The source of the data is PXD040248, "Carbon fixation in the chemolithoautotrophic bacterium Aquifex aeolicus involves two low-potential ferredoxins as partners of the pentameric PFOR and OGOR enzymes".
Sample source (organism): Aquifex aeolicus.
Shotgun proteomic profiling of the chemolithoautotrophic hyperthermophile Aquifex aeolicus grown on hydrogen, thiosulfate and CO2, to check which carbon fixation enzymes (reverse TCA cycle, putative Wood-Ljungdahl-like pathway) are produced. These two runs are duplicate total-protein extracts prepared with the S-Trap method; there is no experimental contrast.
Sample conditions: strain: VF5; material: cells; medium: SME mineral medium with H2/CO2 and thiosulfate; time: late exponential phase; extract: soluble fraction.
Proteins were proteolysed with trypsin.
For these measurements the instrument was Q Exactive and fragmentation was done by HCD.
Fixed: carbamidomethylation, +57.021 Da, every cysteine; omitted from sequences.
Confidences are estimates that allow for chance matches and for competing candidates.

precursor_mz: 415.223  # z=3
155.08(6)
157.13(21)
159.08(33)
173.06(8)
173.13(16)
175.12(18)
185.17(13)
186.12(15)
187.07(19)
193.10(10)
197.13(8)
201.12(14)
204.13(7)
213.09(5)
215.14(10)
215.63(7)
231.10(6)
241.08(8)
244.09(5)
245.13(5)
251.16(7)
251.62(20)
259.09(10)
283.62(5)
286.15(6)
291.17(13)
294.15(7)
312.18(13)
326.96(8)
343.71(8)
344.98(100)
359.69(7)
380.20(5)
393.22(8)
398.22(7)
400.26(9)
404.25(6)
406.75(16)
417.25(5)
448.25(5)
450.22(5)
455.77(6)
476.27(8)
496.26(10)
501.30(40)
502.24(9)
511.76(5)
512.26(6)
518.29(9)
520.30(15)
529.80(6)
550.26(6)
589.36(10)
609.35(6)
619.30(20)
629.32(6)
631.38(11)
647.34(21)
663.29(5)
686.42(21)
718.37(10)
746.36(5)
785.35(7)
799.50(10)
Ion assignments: 159.08 a2 | 186.12 y2-H2O | 187.07 b2 | 204.13 y2 | 251.16 y5++ | 291.17 y3 | 343.71 y7++ | 400.26 y8++ | 404.25 y4 | 455.77 y9-H2O++ | 501.30 y5 | 511.76 b10-H2O++ | 512.26 b10-NH3++ | 520.30 y10-H2O++ | 686.42 y7 | 799.50 y8
Proposed sequence: GEEELGKPLSGK [99%]
Modifications: none
Monoisotopic mass: 1242.6456 Da
Bond coverage: 7 of 11
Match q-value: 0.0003
Precursor neutral mass: 1242.647 Da
Stretches of unproven order: G1-E2, G6-K7, G11-K12